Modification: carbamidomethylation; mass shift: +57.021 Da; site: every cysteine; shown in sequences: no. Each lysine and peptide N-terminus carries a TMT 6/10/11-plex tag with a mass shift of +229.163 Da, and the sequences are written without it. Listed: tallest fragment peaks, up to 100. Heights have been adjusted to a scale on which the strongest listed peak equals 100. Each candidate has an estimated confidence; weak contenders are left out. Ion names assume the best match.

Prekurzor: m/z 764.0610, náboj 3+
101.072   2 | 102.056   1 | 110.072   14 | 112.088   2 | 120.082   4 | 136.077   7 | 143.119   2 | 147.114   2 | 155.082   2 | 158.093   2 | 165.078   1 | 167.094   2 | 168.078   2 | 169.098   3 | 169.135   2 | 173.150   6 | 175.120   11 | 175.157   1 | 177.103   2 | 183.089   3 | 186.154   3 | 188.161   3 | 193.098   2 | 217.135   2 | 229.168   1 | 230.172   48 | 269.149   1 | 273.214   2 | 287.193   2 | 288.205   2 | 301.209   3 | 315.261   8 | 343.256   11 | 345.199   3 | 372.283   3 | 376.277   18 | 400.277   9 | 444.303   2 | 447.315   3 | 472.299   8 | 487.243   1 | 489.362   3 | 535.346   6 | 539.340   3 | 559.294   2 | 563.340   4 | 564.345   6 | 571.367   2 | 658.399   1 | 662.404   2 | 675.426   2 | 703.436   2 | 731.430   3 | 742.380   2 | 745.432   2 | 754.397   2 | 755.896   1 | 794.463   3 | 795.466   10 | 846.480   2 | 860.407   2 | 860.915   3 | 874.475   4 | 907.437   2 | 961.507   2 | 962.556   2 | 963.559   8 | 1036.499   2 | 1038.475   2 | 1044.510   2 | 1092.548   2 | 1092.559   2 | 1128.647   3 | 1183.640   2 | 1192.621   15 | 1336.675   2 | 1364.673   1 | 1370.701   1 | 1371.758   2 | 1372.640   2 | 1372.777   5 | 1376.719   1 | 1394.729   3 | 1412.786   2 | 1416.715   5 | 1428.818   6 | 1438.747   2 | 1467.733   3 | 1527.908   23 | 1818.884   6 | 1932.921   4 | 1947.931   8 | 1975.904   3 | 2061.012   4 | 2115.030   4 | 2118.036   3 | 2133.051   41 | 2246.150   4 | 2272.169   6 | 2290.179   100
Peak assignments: no assignments
Best match: unassigned

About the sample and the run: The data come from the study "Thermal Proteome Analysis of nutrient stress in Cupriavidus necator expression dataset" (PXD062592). The sample is from Cupriavidus necator H16. The study examines how Cupriavidus necator H16 responds to nitrogen limitation, which induces PHA bioplastic production. Cells were grown 48 h in minimal gluconate medium with full or limited ammonium. They were compared by expression proteomics and by TMT-labelled thermal proteome profiling of intact cells across a heat gradient. Experimental condition: strain: H16; material: cells. The peptides come from proteins digested with trypsin. Spectra from Q Exactive. Fragment peaks have been charge-reduced to 1+ wherever their charge could be determined.